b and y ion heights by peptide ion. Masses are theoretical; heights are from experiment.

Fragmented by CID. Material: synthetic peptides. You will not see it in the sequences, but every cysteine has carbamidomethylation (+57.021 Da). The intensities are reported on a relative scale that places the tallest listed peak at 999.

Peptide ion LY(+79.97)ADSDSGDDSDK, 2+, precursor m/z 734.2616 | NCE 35
262.140;10 = y2
349.172;60 = y3
357.121;579 = b2
419.657;20 = y8^2+
428.158;170 = b3
463.173;30 = y9^2+
464.199;90 = y4
543.185;280 = b4
556.205;40 = y11^2+
579.226;60 = y5
630.217;70 = b5
636.247;170 = y6
677.720;90 = y12^2+
723.279;310 = y7
745.244;80 = b6
832.276;60 = b7
838.306;280 = y8
889.298;30 = b8
925.338;430 = y9
1004.324;80 = b9
1040.365;390 = y10
1111.402;999 = y11
1119.351;90 = b10
1206.383;40 = b11
1321.410;90 = b12
1354.432;90 = y12

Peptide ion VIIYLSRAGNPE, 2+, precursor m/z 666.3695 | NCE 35
213.160;10 = b2
245.113;480 = y2
326.244;20 = b3
359.156;60 = y3
416.178;30 = y4
487.215;140 = y5
489.307;30 = b4
503.751;10 = y9^2+
544.317;20 = b10^2+
560.293;70 = y10^2+
592.843;80 = b11^2+
602.391;130 = b5
643.316;70 = y6
689.423;20 = b6
730.348;110 = y7
843.432;50 = y8
845.524;220 = b7
916.561;110 = b8
973.583;110 = b9
1006.495;60 = y9
1087.626;999 = b10
1119.579;40 = y10
1184.679;20 = b11

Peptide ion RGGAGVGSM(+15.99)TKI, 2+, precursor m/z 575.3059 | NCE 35
249.643;25 = b6^2+
260.197;136 = y2
342.188;74 = b4
361.245;99 = y3
399.210;74 = b5
404.715;37 = y8^2+
445.711;99 = b10^2+
468.745;432 = y10^2+
497.255;25 = y11^2+
498.278;567 = b6
508.280;37 = y4
509.759;234 = b11^2+
555.300;222 = b7
595.312;25 = y5
642.332;271 = b8
652.333;111 = y6
789.367;654 = b9
808.423;74 = y8
890.415;999 = b10
993.503;49 = y11
1018.510;62 = b11

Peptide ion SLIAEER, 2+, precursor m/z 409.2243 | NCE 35
175.119;10 = y1
201.123;400 = b2
304.162;30 = y2
309.166;200 = y5^2+
314.207;270 = b3
385.245;70 = b4
433.204;110 = y3
504.241;529 = y4
514.287;20 = b5
617.325;999 = y5

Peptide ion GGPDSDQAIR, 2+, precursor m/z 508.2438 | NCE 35
175.119;90 = y1
212.103;10 = b3
288.203;60 = y2
327.130;50 = b4
359.240;70 = y3
414.162;60 = b5
451.222;999 = y8^2+
479.733;30 = y9^2+
487.299;80 = y4
529.189;20 = b6
602.326;120 = y5
657.247;20 = b7
689.358;120 = y6
728.285;30 = b8
804.385;40 = y7
841.369;80 = b9

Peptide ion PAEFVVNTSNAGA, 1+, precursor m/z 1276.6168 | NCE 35
445.208;40 = b4
544.277;130 = b5
634.279;50 = y7
643.345;240 = b6
733.348;110 = y8
757.388;130 = b7
832.416;20 = y9
858.436;160 = b8
945.468;90 = b9
979.484;70 = y10
1059.510;160 = b10
1108.527;30 = y11
1130.548;999 = b11
1179.564;20 = y12
1187.569;260 = b12

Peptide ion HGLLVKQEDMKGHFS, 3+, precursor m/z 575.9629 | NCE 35
195.088;200 = b2
253.118;166 = y2
308.172;166 = b3
353.671;67 = y6^2+
388.742;133 = b7^2+
390.177;67 = y3
411.184;67 = y7^2+
421.256;233 = b4
447.199;133 = y4
453.264;200 = b8^2+
475.705;67 = y8^2+
510.777;599 = b9^2+
520.324;766 = b5
539.735;200 = y9^2+
603.782;166 = y10^2+
640.345;100 = b11^2+
648.419;333 = b6
653.316;200 = y11^2+
668.856;166 = b12^2+
706.334;533 = y6
709.858;200 = y12^2+
737.385;999 = b13^2+
766.401;433 = y13^2+
794.911;899 = y14^2+
810.919;233 = b14^2+
821.361;233 = y7
905.520;33 = b8
950.404;200 = y8
1020.547;67 = b9
1078.462;33 = y9

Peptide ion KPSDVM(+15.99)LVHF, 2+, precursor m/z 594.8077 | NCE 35
226.155;68 = b2
303.145;491 = y2
331.670;17 = y5^2+
402.214;68 = y3
428.214;102 = b4
438.718;34 = y7^2+
482.234;34 = y8^2+
512.268;999 = b9^2+
515.298;51 = y4
527.282;51 = b5
530.760;372 = y9^2+
662.333;51 = y5
674.318;34 = b6
761.401;102 = y6
787.402;68 = b7
876.428;51 = y7
886.470;491 = b8
963.460;119 = y8
1023.529;68 = b9
1060.513;186 = y9

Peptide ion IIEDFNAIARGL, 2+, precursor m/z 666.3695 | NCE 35
227.175;130 = b2
345.224;240 = y3
356.218;60 = b3
357.716;20 = y7^2+
416.262;579 = y4
471.245;80 = b4
488.764;150 = y9^2+
529.346;300 = y5
553.285;150 = y10^2+
572.311;999 = b10^2+
600.383;450 = y6
609.828;90 = y11^2+
618.313;110 = b5
714.426;300 = y7
732.356;220 = b6
803.393;150 = b7
861.494;160 = y8
916.477;290 = b8
976.521;260 = y9
987.515;160 = b9
1105.564;689 = y10
1143.616;90 = b10
1200.637;20 = b11
1218.648;20 = y11

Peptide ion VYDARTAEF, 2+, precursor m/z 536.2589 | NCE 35
166.086;110 = y1
263.139;210 = b2
295.129;70 = y2
366.166;20 = y3
378.166;80 = b3
389.198;30 = b7^2+
405.193;20 = y7^2+
449.203;40 = b4
453.719;270 = b8^2+
467.214;60 = y4
486.725;190 = y8^2+
605.304;120 = b5
623.315;90 = y5
694.352;150 = y6
706.352;40 = b6
777.389;280 = b7
809.379;999 = y7
906.432;529 = b8
972.442;90 = y8

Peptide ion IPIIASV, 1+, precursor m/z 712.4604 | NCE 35
205.118;20 = y2
211.144;120 = b2
276.155;10 = y3
324.228;729 = b3
389.239;100 = y4
437.312;519 = b4
502.324;30 = y5
508.349;999 = b5
595.381;400 = b6
599.376;190 = y6

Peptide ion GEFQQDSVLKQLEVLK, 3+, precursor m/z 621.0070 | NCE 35
187.071;37 = b2
334.140;37 = b3
429.276;37 = y7^2+
462.198;24 = b4
485.818;37 = y8^2+
488.308;24 = y4
578.869;61 = y10^2+
590.257;24 = b5
636.382;73 = y11^2+
700.411;353 = y12^2+
729.451;24 = y6
764.441;390 = y13^2+
792.316;61 = b7
801.412;341 = b14^2+
837.975;999 = y14^2+

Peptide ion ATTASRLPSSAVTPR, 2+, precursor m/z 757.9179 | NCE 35
272.172;110 = y2
345.177;20 = b4
373.219;70 = y3
399.727;40 = b8^2+
407.725;10 = y8^2+
432.209;10 = b5
464.267;20 = y9^2+
472.288;30 = y4
486.759;10 = b10^2+
522.278;30 = b11^2+
542.317;40 = y10^2+
543.325;90 = y5
571.812;20 = b12^2+
585.833;30 = y11^2+
588.310;280 = b6
621.352;70 = y12^2+
622.336;60 = b13^2+
630.357;80 = y6
670.862;10 = b14^2+
671.875;110 = y13^2+
701.394;170 = b7
717.389;140 = y7
722.399;50 = y14^2+
798.447;10 = b8
814.442;999 = y8
885.479;50 = b9
927.526;589 = y9
972.511;50 = b10
1043.548;130 = b11
1142.616;260 = b12
1243.664;360 = b13
1340.717;50 = b14

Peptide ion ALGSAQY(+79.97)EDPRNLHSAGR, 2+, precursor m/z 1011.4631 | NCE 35
303.178;10 = y3
329.182;20 = b4
390.210;130 = y4
400.219;40 = b5
504.278;659 = y9^2+
527.268;240 = y5
528.278;200 = b6
561.792;20 = y10^2+
626.313;50 = y11^2+
634.769;80 = b11^2+
640.353;320 = y6
691.790;80 = b12^2+
747.828;50 = y12^2+
748.332;50 = b13^2+
754.395;739 = y7
771.307;370 = b7
811.857;130 = y13^2+
816.862;50 = b14^2+
847.376;280 = y14^2+
860.378;80 = b15^2+
890.892;210 = y15^2+
900.350;360 = b8
910.497;260 = y8
919.402;999 = y16^2+
924.407;60 = b17^2+
975.945;330 = y17^2+
1007.549;30 = y9
1015.377;90 = b9
1112.430;30 = b10
1122.576;300 = y10
1251.619;180 = y11
1268.531;200 = b11
1382.574;80 = b12
1494.649;40 = y12
1495.658;250 = b13
1622.707;30 = y13
1632.717;180 = b14
1719.749;40 = b15
1790.786;90 = b16
1847.807;40 = b17